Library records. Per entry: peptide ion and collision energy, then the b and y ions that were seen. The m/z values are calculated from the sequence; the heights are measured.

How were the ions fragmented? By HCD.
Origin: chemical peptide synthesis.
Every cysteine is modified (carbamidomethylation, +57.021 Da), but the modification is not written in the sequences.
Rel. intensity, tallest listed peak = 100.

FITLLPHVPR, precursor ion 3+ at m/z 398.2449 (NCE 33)
175.119=4 (y1)
254.653=27 (y4^2+)
261.160=4 (b2)
272.172=17 (y2)
303.180=59 (y5^2+)
359.722=8 (y6^2+)
362.207=1 (b3)
371.240=16 (y3)
416.264=1 (y7^2+)
466.787=2 (y8^2+)
475.292=1 (b4)
508.299=17 (y4)
523.329=1 (y9^2+)
605.352=100 (y5)
718.436=16 (y6)
831.520=4 (y7)
932.568=2 (y8)

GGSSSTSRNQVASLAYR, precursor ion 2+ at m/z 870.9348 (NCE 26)
175.119=100 (y1)
338.182=21 (y2)
609.336=31 (y5)
632.841=31 (y11^2+)
680.373=18 (y6)
702.347=28 (b15^2+)
720.327=20 (b8)
726.881=22 (y13^2+)
779.441=31 (y7)
834.370=22 (b9)
907.500=43 (y8)
1021.543=57 (y9)
1132.534=43 (b12)
1332.650=32 (b14)
1403.687=31 (b15)
1566.751=86 (b16)

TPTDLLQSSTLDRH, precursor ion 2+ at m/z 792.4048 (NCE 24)
156.077=33 (y1)
199.108=17 (b2)
300.155=6 (b3)
312.178=41 (y2)
415.182=44 (b4)
427.205=19 (y3)
472.233=1 (y8^2+)
528.266=53 (b5)
528.775=3 (y9^2+)
540.289=17 (y4)
585.317=15 (y10^2+)
641.337=58 (y5)
641.350=58 (b6)
642.831=14 (y11^2+)
693.355=60 (y12^2+)
714.870=25 (b13^2+)
728.369=37 (y6)
741.881=68 (y13^2+)
769.409=44 (b7)
815.401=100 (y7)
856.441=8 (b8)
943.459=100 (y8)
943.473=100 (b9)
1044.521=2 (b10)
1056.543=65 (y9)
1157.605=3 (b11)
1169.627=24 (y10)
1272.632=12 (b12)
1284.654=14 (y11)
1385.702=17 (y12)
1428.733=21 (b13)

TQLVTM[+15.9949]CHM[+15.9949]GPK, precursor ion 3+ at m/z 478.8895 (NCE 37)
147.113=41 (y1)
230.114=100 (b2)
244.166=31 (y2)
301.187=57 (y3)
343.198=21 (b3)
373.160=7 (y6^2+)
446.677=22 (y7^2+)
448.222=38 (y4)
497.201=78 (y8^2+)
546.735=18 (y9^2+)
585.281=47 (y5)
745.312=55 (y6)
892.347=19 (y7)
993.395=27 (y8)

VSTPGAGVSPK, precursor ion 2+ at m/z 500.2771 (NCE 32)
147.113=29 (y1)
187.108=12 (b2)
244.166=31 (y2)
331.198=11 (y3)
356.703=84 (y8^2+)
407.227=18 (y9^2+)
450.743=5 (y10^2+)
558.325=15 (y6)
615.346=26 (y7)
712.399=100 (y8)
813.446=15 (y9)
900.479=19 (y10)

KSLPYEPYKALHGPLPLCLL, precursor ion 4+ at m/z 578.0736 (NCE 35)
132.102=78 (y1)
216.134=3 (b2)
245.186=28 (y2)
329.218=15 (b3)
359.692=5 (b6^2+)
405.217=4 (y3)
426.271=5 (b4)
476.594=3 (b12^3+)
495.601=14 (b13^3+)
527.952=7 (b14^3+)
565.647=100 (b15^3+)
589.334=14 (b5)
597.998=21 (b16^3+)
635.693=12 (b17^3+)
714.388=15 (b12^2+)
718.377=24 (b6)
742.898=20 (b13^2+)
791.425=6 (b14^2+)
847.967=90 (b15^2+)
896.493=4 (b16^2+)
953.035=38 (b17^2+)
1033.051=6 (b18^2+)

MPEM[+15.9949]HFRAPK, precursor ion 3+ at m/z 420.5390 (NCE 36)
147.113=31 (y1)
244.166=50 (y2)
315.203=8 (y3)
378.219=49 (y6^2+)
451.737=20 (y7^2+)
471.304=25 (y4)
516.258=6 (y8^2+)
564.785=15 (y9^2+)
618.372=100 (y5)
755.431=77 (y6)
902.466=5 (y7)
1031.509=4 (y8)

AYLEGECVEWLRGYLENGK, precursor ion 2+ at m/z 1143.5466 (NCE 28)
204.134=77 (y2)
235.108=79 (b2)
318.177=100 (y3)
348.192=25 (b3)
447.220=49 (y4)
560.304=18 (y5)
663.298=16 (b6)
780.389=63 (y7)
905.433=54 (y15^2+)
922.398=17 (b8)
936.490=27 (y8)
1026.496=47 (y17^2+)
1049.574=27 (y9)
1051.440=21 (b9)
1235.653=19 (y10)
1364.696=22 (y11)

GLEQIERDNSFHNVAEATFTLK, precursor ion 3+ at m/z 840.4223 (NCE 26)
147.113=28 (y1)
171.113=5 (b2)
260.197=21 (y2)
300.155=4 (b3)
361.245=7 (y3)
508.313=3 (y4)
609.361=5 (y5)
615.828=45 (y11^2+)
680.398=12 (y6)
689.362=6 (y12^2+)
713.839=67 (b12^2+)
770.861=100 (b13^2+)
789.899=29 (y14^2+)
809.440=18 (y7)
820.395=95 (b14^2+)
855.913=33 (b15^2+)
880.477=69 (y8)
920.435=30 (b16^2+)
925.463=6 (y16^2+)
941.469=23 (b8)
955.953=28 (b17^2+)
979.546=39 (y9)
989.984=8 (y17^2+)
1006.477=19 (b18^2+)
1055.512=6 (b9)
1080.011=6 (b19^2+)
1093.589=57 (y10)
1110.556=6 (y19^2+)
1130.535=20 (b20^2+)
1142.544=13 (b10)
1175.077=6 (y20^2+)
1187.077=11 (b21^2+)
1230.648=14 (y11)
1289.612=48 (b11)

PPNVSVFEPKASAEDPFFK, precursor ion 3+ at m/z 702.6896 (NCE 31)
147.113=11 (y1)
195.113=1 (b2)
294.181=28 (y2)
309.156=8 (b3)
408.224=14 (b4)
441.250=5 (y3)
495.256=9 (b5)
538.302=100 (y4)
570.290=4 (y10^2+)
583.814=12 (b11^2+)
594.325=17 (b6)
618.817=27 (y11^2+)
627.330=6 (b12^2+)
653.329=7 (y5)
727.370=5 (b14^2+)
741.393=16 (b7)
756.872=6 (y13^2+)
782.372=4 (y6)
784.883=62 (b15^2+)
806.406=2 (y14^2+)
849.922=13 (y15^2+)
853.409=11 (y7)
870.436=57 (b8)
899.457=7 (y16^2+)
906.944=9 (b17^2+)
940.441=24 (y8)
956.478=9 (y17^2+)
1005.004=15 (y18^2+)
1011.478=34 (y9)
1095.583=2 (b10)
1139.573=5 (y10)
1236.626=14 (y11)
1365.668=2 (y12)

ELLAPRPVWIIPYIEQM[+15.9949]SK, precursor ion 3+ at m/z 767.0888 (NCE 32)
147.113=4 (y1)
234.145=2 (y2)
243.134=17 (b2)
356.218=8 (b3)
381.180=7 (y3)
427.255=3 (b4)
506.244=44 (y8^2+)
509.239=9 (y4)
531.808=7 (b9^2+)
562.786=4 (y9^2+)
588.350=2 (b10^2+)
638.281=20 (y5)
680.409=3 (b6)
751.365=30 (y6)
876.530=12 (b8)
914.429=19 (y7)
937.006=5 (y15^2+)
972.524=2 (y16^2+)
1011.482=100 (y8)
1029.066=6 (y17^2+)
1062.609=64 (b9)
1124.566=6 (y9)
1175.693=65 (b10)
1288.778=35 (b11)

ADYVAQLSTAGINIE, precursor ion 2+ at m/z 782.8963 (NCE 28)
148.060=39 (y1)
187.071=6 (b2)
261.145=66 (y2)
350.135=100 (b3)
375.187=31 (y3)
449.203=56 (b4)
488.271=15 (y4)
520.240=38 (b5)
545.293=10 (y5)
616.330=13 (y6)
648.299=40 (b6)
717.378=14 (y7)
761.383=71 (b7)
804.410=18 (y8)
848.415=14 (b8)
917.494=16 (y9)
949.463=8 (b9)
1020.500=14 (b10)
1045.552=9 (y10)
1077.521=27 (b11)
1116.589=9 (y11)
1190.605=14 (b12)
1304.648=14 (b13)